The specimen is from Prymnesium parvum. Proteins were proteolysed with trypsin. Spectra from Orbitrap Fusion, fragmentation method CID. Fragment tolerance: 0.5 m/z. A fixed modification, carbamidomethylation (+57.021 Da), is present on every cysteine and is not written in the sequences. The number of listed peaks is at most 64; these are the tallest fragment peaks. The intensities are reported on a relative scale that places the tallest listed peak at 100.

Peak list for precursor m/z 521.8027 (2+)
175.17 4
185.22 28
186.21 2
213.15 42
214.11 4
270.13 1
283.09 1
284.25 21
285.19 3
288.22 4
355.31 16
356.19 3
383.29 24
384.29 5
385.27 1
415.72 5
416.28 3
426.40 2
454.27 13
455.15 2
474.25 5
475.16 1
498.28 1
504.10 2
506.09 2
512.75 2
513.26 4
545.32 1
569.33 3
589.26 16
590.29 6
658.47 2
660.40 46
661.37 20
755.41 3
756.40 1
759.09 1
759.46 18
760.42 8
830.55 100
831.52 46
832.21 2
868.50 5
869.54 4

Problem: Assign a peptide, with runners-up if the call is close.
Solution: LVAVADWLR
Conf.: confident, 99%

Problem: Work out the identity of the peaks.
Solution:
mz,ion
175.17,y1+
185.22,a2+
213.15,b2+
284.25,b3+
288.22,y2+
355.31,a4+
383.29,b4+
384.29,b4+ 13C
415.72,y7++
426.40,a5+
454.27,b5+
455.15,b5+ 13C
474.25,y3+
475.16,y3+ 13C
512.75,prec-H2O++
569.33,b6+
589.26,y4+
590.29,y4+ 13C
660.40,y5+
661.37,y5+ 13C
755.41,b7+
756.40,b7+ 13C
759.46,y6+
760.42,y6+ 13C
830.55,y7+
831.52,y7+ 13C
868.50,b8+
869.54,b8+ 13C

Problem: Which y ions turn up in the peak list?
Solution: y1, y2, y3, y4, y5, y6 and y7.